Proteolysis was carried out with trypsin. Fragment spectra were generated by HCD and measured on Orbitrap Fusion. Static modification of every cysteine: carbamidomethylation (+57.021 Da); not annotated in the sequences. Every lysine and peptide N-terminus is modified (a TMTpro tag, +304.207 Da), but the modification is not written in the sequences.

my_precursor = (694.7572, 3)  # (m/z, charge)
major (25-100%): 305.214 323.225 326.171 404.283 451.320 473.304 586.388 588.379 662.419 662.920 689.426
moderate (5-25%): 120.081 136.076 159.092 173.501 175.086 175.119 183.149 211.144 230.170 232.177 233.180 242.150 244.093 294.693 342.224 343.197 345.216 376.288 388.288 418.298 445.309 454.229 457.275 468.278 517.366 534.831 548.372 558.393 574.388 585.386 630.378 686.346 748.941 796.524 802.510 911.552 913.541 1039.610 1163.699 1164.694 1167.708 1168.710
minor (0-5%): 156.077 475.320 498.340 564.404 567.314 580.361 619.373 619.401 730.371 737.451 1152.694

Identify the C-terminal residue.
K (lysine).

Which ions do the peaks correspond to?
451.320 is y1 | 588.379 is y2 | 294.693 is y2(2+) | 689.426 is y3 | 345.216 is y3(2+) | 802.510 is y4 | 748.941 is y10(2+) | 473.304 is b2 | 586.388 is b3 | 796.524 is b5 | 911.552 is b6 | 1039.610 is b7 | 1152.694 is b8 | 913.541 is y5-17 | 457.275 is y5-17(2+) | 445.309 is a2 | 558.393 is a3 | 326.171 is internal-PLD | 343.197 is internal-QIT | 454.229 is internal-PLDQ | 567.314 is internal-PLDQL | 305.214 is intact tag

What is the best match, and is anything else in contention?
{"PALPLDQLQITHK": "high"}